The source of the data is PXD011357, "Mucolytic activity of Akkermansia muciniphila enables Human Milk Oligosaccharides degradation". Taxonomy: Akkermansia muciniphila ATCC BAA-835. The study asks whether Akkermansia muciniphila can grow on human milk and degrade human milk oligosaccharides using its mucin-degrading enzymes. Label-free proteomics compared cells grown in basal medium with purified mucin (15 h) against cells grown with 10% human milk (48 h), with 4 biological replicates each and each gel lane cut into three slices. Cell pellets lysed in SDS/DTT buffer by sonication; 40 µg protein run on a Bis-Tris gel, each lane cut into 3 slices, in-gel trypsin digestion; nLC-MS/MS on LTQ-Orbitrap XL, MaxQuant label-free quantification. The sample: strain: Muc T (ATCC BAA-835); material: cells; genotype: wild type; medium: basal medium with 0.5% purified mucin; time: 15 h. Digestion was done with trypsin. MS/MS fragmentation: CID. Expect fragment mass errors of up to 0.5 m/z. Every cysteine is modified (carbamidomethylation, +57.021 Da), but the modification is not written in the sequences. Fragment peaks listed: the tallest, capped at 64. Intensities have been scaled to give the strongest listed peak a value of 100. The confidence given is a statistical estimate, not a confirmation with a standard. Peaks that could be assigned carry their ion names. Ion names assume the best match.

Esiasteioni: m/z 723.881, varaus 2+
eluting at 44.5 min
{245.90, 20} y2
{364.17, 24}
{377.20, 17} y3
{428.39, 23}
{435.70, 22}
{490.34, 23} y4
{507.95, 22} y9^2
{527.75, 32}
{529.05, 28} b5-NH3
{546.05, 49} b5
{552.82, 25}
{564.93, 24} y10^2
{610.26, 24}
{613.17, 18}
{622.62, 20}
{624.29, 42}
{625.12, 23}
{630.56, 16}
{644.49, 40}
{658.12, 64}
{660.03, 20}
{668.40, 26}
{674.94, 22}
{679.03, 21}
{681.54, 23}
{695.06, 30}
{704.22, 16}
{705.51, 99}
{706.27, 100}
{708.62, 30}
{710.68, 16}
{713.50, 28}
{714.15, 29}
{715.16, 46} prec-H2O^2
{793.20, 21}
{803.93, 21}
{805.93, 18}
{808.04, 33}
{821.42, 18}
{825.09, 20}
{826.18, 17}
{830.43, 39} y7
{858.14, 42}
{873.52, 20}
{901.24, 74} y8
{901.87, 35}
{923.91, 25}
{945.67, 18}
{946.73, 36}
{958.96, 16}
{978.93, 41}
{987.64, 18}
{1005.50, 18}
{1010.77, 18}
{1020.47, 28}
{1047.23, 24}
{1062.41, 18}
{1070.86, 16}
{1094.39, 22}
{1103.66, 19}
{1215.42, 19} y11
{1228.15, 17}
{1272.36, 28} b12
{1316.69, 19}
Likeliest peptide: ACSNIAILNLMAR - 0.99
Modifications: only the fixed ones | Chemical formula: C60H107N19O18S2 | Theoretical neutral mass: 1445.7483 Da | Explained intensity: 21% | Bonds covered: 9 of 12 | Taxon: Akkermansia muciniphila | Order not fixed by the main ion series: A1-C2, I7-N9